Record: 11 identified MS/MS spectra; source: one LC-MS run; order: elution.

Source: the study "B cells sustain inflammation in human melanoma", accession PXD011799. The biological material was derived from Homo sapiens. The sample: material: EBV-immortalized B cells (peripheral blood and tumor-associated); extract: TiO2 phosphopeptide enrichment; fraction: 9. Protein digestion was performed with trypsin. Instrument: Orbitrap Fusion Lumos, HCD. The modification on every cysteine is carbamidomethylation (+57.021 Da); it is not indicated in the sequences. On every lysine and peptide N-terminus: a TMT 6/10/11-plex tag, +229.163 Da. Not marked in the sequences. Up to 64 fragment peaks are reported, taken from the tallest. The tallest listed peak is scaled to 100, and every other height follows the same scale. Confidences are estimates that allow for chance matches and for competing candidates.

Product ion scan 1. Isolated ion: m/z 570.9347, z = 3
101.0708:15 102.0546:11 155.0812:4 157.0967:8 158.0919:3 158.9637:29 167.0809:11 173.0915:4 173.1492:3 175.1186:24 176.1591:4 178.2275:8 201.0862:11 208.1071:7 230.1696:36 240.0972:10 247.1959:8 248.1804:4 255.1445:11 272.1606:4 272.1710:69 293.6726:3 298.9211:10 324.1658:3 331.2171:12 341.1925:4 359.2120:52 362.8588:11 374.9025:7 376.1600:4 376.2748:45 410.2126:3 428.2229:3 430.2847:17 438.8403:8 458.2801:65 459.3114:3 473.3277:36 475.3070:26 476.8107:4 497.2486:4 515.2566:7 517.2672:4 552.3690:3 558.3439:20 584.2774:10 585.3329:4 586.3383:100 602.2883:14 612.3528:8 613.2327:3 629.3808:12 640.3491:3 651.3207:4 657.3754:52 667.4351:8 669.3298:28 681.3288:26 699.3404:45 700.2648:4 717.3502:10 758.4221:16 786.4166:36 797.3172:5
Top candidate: EVQAEQPSSSS(ph)PR
Estimated confidence: very likely, 90%
Could also be: none
Modifications: phosphorylation on S11
Calculated monoisotopic mass: 1709.7824 Da
Species: Homo sapiens
Matched peaks:
* 101.0708 = imm(Q)
* 102.0546 = imm(E)
* 158.0919 = y1-NH3
* 173.0915 = int. AE-CO
* 175.1186 = y1
* 201.0862 = int. AE
* 230.1696 = whole tag
* 255.1445 = y2-NH3
* 272.1710 = y2
* 331.2171 = a1
* 341.1925 = y3-H3PO4
* 359.2120 = b1
* 428.2229 = y4-H3PO4
* 430.2847 = a2
* 458.2801 = b2
* 515.2566 = y5-H3PO4
* 558.3439 = a3
* 586.3383 = b3
* 602.2883 = y6-H3PO4
* 613.2327 = y5
* 629.3808 = a4
* 640.3491 = b4-NH3
* 657.3754 = b4
* 699.3404 = y7-H3PO4
* 700.2648 = y6
* 758.4221 = a5
* 786.4166 = b5
* 797.3172 = y7

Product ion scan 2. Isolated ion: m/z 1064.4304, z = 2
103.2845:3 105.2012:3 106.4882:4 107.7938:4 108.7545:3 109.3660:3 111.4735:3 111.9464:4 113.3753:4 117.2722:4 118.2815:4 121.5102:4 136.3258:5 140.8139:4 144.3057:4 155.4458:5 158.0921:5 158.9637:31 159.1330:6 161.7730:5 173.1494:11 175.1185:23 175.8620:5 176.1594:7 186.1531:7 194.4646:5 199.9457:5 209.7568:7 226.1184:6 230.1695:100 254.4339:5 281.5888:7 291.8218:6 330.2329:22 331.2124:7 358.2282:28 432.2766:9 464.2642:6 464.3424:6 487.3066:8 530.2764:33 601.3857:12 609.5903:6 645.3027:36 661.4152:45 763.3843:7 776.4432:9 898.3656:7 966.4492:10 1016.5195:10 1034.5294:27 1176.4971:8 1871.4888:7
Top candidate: QGDDS(ph)S(ph)DEEDKER
Estimated confidence: near certain, 99%
Could also be: none
Modifications: phosphorylation on S5 and phosphorylation on S6
Calculated monoisotopic mass: 2126.8448 Da
Species: Homo sapiens
Matched peaks:
* 158.0921 = y1-NH3
* 175.1185 = y1
* 230.1695 = whole tag
* 330.2329 = a1
* 358.2282 = b1
* 530.2764 = b3
* 645.3027 = b4
* 661.4152 = y3
* 776.4432 = y4
* 1016.5195 = y6-H2O
* 1034.5294 = y6

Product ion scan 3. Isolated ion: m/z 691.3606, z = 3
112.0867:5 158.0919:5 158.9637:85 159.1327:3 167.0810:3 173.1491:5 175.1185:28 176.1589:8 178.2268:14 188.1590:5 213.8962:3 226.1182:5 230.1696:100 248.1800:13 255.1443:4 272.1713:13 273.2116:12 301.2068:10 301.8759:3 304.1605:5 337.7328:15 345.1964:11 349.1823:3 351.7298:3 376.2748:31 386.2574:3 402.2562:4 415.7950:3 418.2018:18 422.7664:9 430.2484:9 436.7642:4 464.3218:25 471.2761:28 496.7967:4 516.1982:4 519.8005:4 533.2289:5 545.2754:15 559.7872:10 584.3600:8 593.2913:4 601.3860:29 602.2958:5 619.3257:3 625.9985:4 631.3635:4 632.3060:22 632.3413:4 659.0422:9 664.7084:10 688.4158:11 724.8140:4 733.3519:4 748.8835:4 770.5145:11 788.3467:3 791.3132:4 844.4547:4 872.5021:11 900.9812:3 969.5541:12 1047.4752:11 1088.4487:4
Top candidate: DKM(ox)SS(ph)PPSSPQK
Estimated confidence: very likely, 85%
Could also be: DKM(ox)S(ph)SPPSSPQK, long shot, 10%
Too few site-determining ions to place the modification firmly.
Modifications: oxidation on M3 and phosphorylation on S5
Calculated monoisotopic mass: 2071.0629 Da
Species: Homo sapiens
Matched peaks, assuming the first:
* 230.1696 = whole tag
* 345.1964 = b1
* 351.7298 = b2 2+
* 376.2748 = y1
* 584.3600 = y3-NH3
* 601.3860 = y3
* 688.4158 = y4
* 872.5021 = y6
* 969.5541 = y7

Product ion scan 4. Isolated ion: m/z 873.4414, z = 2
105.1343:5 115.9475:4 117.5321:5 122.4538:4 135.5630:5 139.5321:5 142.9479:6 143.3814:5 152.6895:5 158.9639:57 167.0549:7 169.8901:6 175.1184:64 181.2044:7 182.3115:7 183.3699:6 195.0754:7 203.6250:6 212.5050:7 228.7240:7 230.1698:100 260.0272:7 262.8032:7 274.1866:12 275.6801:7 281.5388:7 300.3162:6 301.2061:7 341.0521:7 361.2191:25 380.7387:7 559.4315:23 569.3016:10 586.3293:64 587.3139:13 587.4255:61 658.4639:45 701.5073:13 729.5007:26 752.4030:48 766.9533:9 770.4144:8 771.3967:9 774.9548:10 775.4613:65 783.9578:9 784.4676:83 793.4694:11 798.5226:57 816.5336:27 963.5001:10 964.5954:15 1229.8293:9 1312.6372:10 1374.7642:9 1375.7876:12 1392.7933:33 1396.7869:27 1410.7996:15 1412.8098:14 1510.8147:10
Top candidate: KAAS(ph)PS(ph)PQSVR
Estimated confidence: near certain, 99%
Could also be: none
Modifications: phosphorylation on S4 and phosphorylation on S6
Calculated monoisotopic mass: 1744.8680 Da
Species: Homo sapiens
Matched peaks:
* 175.1184 = y1
* 230.1698 = whole tag
* 274.1866 = y2
* 361.2191 = y3
* 559.4315 = a1
* 569.3016 = y5-NH3
* 586.3293 = y5
* 587.4255 = b1
* 658.4639 = b2
* 701.5073 = a3
* 729.5007 = b3
* 752.4030 = y7-H3PO4
* 798.5226 = b4-H3PO4

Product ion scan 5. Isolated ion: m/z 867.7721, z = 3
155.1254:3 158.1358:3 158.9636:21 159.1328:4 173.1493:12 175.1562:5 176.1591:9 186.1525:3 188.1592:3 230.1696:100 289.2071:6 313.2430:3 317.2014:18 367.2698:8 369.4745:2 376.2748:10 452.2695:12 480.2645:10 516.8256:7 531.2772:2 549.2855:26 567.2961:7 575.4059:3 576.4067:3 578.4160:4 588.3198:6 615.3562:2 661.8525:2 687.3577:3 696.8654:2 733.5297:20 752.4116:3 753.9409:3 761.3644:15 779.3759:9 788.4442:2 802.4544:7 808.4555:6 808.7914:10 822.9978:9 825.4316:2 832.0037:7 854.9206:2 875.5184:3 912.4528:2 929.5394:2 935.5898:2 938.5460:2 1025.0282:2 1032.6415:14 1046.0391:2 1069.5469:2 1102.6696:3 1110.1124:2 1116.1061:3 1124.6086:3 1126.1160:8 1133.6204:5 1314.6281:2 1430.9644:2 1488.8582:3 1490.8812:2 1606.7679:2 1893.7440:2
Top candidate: SYS(ph)PDGKES(ph)PSDKK
Estimated confidence: near certain, 99%
Could also be: none
Modifications: phosphorylation on S3 and phosphorylation on S9
Calculated monoisotopic mass: 2600.2948 Da
Species: Homo sapiens
Matched peaks:
* 230.1696 = whole tag
* 289.2071 = a1
* 317.2014 = b1
* 367.2698 = y2 2+
* 376.2748 = y1
* 452.2695 = a2
* 480.2645 = b2
* 516.8256 = y5 2+
* 549.2855 = b3-H3PO4
* 588.3198 = b7-H3PO4 2+
* 733.5297 = y2
* 761.3644 = b5-H3PO4
* 822.9978 = y9-H3PO4 2+
* 935.5898 = y4
* 1032.6415 = y5

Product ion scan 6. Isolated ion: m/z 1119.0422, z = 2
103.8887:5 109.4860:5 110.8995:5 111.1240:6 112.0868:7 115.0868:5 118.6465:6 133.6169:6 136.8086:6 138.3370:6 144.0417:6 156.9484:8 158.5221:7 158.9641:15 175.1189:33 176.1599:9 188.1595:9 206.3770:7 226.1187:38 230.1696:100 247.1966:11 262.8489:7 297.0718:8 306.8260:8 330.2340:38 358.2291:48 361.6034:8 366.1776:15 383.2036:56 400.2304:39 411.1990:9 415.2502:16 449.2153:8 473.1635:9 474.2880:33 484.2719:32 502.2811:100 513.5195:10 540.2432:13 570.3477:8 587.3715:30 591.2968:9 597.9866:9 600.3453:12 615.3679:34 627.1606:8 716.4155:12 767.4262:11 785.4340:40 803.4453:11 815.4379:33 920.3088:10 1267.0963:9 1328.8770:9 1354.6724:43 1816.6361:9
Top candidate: QGSITS(ph)PQANEQSVTPQR
Estimated confidence: near certain, 99%
Could also be: none
Modifications: phosphorylation on S6
Calculated monoisotopic mass: 2236.0688 Da
Species: Homo sapiens
Matched peaks:
* 112.0868 = imm(R-NH3)
* 175.1189 = y1
* 226.1187 = int. PQ
* 230.1696 = whole tag
* 330.2340 = a1
* 358.2291 = b1
* 383.2036 = y3-NH3
* 400.2304 = y3
* 411.1990 = int. PQAN
* 415.2502 = b2
* 474.2880 = a3
* 484.2719 = b3-H2O
* 502.2811 = b3
* 540.2432 = int. PQANE
* 587.3715 = a4
* 600.3453 = y5
* 615.3679 = b4
* 716.4155 = b5
* 785.4340 = b6-H3PO4
* 815.4379 = y7
* 1354.6724 = y12

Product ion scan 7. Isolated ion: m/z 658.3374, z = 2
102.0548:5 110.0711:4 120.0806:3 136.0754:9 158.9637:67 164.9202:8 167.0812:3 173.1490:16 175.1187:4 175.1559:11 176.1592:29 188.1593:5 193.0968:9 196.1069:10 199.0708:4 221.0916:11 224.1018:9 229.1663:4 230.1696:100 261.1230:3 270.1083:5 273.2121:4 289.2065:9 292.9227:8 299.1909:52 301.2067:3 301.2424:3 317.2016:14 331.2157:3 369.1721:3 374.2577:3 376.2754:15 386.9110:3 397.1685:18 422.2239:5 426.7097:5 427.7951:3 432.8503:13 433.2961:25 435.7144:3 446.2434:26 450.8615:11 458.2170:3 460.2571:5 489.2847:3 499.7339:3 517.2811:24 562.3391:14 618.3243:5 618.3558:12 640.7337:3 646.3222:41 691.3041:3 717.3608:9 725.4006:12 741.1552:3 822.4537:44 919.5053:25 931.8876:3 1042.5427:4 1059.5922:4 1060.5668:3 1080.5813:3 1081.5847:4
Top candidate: S(ph)PPYEGK
Estimated confidence: near certain, 99%
Could also be: none
Modifications: phosphorylation on S1
Calculated monoisotopic mass: 1314.6627 Da
Species: Homo sapiens
Matched peaks:
* 102.0548 = imm(E)
* 136.0754 = imm(Y)
* 230.1696 = whole tag
* 369.1721 = a1
* 376.2754 = y1
* 397.1685 = b1
* 433.2961 = y2
* 460.2571 = y6 2+
* 562.3391 = y3
* 725.4006 = y4
* 822.4537 = y5
* 919.5053 = y6

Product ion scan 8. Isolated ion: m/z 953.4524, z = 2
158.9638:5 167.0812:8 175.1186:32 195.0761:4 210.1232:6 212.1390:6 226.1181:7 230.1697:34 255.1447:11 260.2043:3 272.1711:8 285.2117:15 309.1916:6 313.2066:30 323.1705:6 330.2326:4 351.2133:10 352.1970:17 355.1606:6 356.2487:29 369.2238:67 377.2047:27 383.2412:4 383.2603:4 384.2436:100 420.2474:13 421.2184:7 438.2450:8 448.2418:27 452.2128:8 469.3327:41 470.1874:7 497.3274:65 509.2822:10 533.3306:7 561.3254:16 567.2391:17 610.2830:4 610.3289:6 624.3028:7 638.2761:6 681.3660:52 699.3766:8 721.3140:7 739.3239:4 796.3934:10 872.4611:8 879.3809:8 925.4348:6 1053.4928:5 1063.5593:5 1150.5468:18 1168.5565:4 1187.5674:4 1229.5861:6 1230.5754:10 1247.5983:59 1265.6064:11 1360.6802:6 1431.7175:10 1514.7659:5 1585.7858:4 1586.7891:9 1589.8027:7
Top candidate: M(ox)ALPPQEDATAS(ph)PPR
Estimated confidence: very likely, 95%
Could also be: none
Modifications: oxidation on M1 and phosphorylation on S12
Calculated monoisotopic mass: 1904.8906 Da
Species: Homo sapiens
Matched peaks:
* 175.1186 = y1
* 226.1181 = int. PQ
* 230.1697 = whole tag
* 255.1447 = y2-NH3
* 272.1711 = y2
* 323.1705 = int. PPQ
* 351.2133 = y3-H2O
* 352.1970 = y3-NH3
* 355.1606 = int. PQE
* 369.2238 = y3
* 377.2047 = b1
* 384.2436 = b2-CH4SO
* 420.2474 = a2
* 438.2450 = y4-H3PO4
* 448.2418 = b2
* 452.2128 = int. PPQE
* 470.1874 = int. PQED
* 497.3274 = b3-CH4SO
* 509.2822 = y5-H3PO4
* 533.3306 = a3
* 561.3254 = b3
* 567.2391 = y10-H2O 2+
* 610.3289 = y6-H3PO4
* 624.3028 = y12-H3PO4 2+
* 638.2761 = int. PPQEDA
* 681.3660 = y7-H3PO4
* 721.3140 = y13-NH3 2+
* 796.3934 = y8-H3PO4
* 925.4348 = y9-H3PO4
* 1053.4928 = y10-H3PO4
* 1063.5593 = b8-CH4SO
* 1150.5468 = y11-H3PO4
* 1247.5983 = y12-H3PO4
* 1360.6802 = y13-H3PO4
* 1431.7175 = y14-H3PO4

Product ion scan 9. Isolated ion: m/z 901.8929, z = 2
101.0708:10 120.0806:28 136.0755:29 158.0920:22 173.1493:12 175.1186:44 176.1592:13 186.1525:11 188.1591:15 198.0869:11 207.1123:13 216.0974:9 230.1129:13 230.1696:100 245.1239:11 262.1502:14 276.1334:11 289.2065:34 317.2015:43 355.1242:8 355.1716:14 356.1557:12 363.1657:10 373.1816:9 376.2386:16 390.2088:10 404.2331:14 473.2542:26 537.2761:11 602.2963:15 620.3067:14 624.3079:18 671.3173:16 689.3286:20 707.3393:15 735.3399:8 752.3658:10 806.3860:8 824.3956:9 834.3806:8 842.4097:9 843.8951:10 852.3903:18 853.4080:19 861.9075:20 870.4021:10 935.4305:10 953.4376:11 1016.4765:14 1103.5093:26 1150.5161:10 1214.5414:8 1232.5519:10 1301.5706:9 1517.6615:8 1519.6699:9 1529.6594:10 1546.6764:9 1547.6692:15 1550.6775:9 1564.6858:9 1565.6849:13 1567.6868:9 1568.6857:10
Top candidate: SSS(ph)ESYTQSFQSR
Estimated confidence: very likely, 90%
Could also be: SSSES(ph)YTQSFQSR, long shot, 5%
Too few site-determining ions to place the modification firmly.
Modifications: phosphorylation on S3
Calculated monoisotopic mass: 1801.7723 Da
Species: Homo sapiens
Matched peaks, assuming the first:
* 101.0708 = imm(Q)
* 120.0806 = imm(F)
* 136.0755 = imm(Y)
* 158.0920 = y1-NH3
* 175.1186 = y1
* 198.0869 = int. QS-H2O
* 216.0974 = int. QS
* 230.1129 = int. TQ
* 230.1696 = whole tag
* 245.1239 = y2-NH3
* 262.1502 = y2
* 276.1334 = int. FQ
* 289.2065 = a1
* 317.2015 = b1
* 363.1657 = int. QSF
* 373.1816 = y3-NH3
* 376.2386 = a2
* 390.2088 = y3
* 404.2331 = b2
* 473.2542 = b3-H3PO4
* 537.2761 = y4
* 602.2963 = b4-H3PO4
* 624.3079 = y5
* 689.3286 = b5-H3PO4
* 735.3399 = y6-NH3
* 752.3658 = y6
* 852.3903 = b6-H3PO4
* 853.4080 = y7
* 953.4376 = b7-H3PO4
* 1016.4765 = y8
* 1103.5093 = y9
* 1214.5414 = y10-H2O
* 1232.5519 = y10
* 1301.5706 = y11-H3PO4

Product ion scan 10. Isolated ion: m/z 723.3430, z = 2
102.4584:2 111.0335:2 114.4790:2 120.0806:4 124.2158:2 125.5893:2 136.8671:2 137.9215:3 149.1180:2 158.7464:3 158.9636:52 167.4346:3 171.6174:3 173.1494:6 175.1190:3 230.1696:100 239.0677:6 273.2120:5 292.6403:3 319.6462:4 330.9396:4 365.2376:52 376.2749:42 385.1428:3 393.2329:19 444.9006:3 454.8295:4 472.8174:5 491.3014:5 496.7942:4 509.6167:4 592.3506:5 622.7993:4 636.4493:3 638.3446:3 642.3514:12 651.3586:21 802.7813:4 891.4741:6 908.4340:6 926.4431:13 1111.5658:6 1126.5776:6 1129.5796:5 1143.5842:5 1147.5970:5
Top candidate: YM(ox)S(ph)FTDK
Estimated confidence: very likely, 95%
Could also be: none
Modifications: oxidation on M2 and phosphorylation on S3
Calculated monoisotopic mass: 1444.6715 Da
Species: Homo sapiens
Matched peaks:
* 120.0806 = imm(F)
* 230.1696 = whole tag
* 365.2376 = a1
* 376.2749 = y1
* 393.2329 = b1
* 491.3014 = y2
* 592.3506 = y3

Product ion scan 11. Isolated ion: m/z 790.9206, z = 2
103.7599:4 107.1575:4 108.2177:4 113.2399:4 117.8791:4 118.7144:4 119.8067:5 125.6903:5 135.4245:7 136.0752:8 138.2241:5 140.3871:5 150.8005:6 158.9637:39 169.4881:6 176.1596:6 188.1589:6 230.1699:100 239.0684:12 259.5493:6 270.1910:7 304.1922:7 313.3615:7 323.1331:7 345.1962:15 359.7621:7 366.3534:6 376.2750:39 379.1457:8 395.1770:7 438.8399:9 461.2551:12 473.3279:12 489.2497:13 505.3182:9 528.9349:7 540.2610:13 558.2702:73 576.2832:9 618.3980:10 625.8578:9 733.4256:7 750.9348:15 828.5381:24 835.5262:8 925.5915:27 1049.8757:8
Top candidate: DGSS(ph)PPLLEK
Estimated confidence: near certain, 99%
Could also be: none
Modifications: phosphorylation on S4
Calculated monoisotopic mass: 1579.8264 Da
Species: Homo sapiens
Matched peaks:
* 230.1699 = whole tag
* 345.1962 = b1
* 376.2750 = y1
* 461.2551 = a3
* 489.2497 = b3
* 505.3182 = y2
* 558.2702 = b4-H3PO4
* 618.3980 = y3
* 828.5381 = y5
* 925.5915 = y6